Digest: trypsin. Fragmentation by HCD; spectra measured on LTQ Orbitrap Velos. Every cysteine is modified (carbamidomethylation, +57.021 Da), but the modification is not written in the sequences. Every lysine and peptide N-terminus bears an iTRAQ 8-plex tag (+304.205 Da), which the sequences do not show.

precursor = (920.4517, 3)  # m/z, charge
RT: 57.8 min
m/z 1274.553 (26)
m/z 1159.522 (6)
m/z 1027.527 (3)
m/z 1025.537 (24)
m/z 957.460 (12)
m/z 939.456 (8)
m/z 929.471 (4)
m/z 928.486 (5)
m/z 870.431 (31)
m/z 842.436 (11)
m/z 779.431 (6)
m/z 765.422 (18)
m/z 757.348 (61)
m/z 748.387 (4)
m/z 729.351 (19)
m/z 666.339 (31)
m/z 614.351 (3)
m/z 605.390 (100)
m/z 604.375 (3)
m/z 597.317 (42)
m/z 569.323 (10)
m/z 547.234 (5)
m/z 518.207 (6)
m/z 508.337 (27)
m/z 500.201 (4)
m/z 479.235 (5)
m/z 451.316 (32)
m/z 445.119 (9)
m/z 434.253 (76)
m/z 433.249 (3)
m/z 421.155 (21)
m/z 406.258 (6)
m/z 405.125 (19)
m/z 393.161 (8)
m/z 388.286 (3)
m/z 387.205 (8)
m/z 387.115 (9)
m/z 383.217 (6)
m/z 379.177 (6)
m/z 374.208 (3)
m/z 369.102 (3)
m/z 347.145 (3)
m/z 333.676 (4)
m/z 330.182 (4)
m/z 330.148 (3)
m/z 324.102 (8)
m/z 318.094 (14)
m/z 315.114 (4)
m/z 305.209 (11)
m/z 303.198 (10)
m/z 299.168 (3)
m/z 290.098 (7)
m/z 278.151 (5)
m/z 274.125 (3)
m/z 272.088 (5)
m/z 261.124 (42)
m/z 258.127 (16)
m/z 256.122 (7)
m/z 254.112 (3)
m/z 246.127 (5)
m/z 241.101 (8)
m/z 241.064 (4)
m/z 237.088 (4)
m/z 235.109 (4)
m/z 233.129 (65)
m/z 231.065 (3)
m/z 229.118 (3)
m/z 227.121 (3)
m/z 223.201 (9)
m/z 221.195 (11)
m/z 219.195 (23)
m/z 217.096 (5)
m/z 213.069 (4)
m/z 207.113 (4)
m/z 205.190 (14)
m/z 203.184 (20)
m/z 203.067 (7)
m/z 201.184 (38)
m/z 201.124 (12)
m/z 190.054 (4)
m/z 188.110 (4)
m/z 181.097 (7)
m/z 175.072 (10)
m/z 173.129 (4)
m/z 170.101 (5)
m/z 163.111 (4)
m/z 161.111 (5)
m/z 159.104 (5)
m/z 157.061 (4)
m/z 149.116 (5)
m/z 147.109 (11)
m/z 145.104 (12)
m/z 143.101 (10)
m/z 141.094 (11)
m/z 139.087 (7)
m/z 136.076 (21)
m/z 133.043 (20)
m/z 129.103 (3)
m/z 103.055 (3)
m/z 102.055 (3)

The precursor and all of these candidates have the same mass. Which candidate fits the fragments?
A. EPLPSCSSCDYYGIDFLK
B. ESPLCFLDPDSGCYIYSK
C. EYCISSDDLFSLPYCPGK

EYCISSDDLFSLPYCPGK, candidate C.

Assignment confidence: 0.99
Assigned peaks:
m/z 102.055: E immonium
m/z 133.043: C(cam) immonium
m/z 136.076: Y immonium
m/z 157.061: int SS-H2O
m/z 173.129: int IS-CO
m/z 175.072: int SS
m/z 201.124: int IS
m/z 203.067: int SD
m/z 207.113: int FS-CO
m/z 217.096: int FS-H2O
m/z 229.118: int DL
m/z 231.065: int DD
m/z 233.129: int PY-CO
m/z 235.109: int FS
m/z 246.127: int CI-CO
m/z 261.124: int PY
m/z 272.088: int SSD-H2O
m/z 274.125: int CI
m/z 290.098: int SSD
m/z 303.198: y3++
m/z 305.209: cleaved tag
m/z 315.114: int CPG
m/z 318.094: int SDD
m/z 324.102: int YC
m/z 374.208: int LPY
m/z 383.217: y4++
m/z 405.125: int SSDD
m/z 406.258: a1
m/z 421.155: int PYC
m/z 434.253: b1
m/z 451.316: y1
m/z 508.337: y2
m/z 518.207: int PYCP
m/z 569.323: a2
m/z 597.317: b2
m/z 605.390: y3
m/z 729.351: a3
m/z 748.387: y4-NH3
m/z 757.348: b3
m/z 765.422: y4
m/z 842.436: a4
m/z 870.431: b4
m/z 928.486: y5
m/z 929.471: a5
m/z 939.456: b5-H2O
m/z 957.460: b5
m/z 1025.537: y6
m/z 1159.522: b7
m/z 1274.553: b8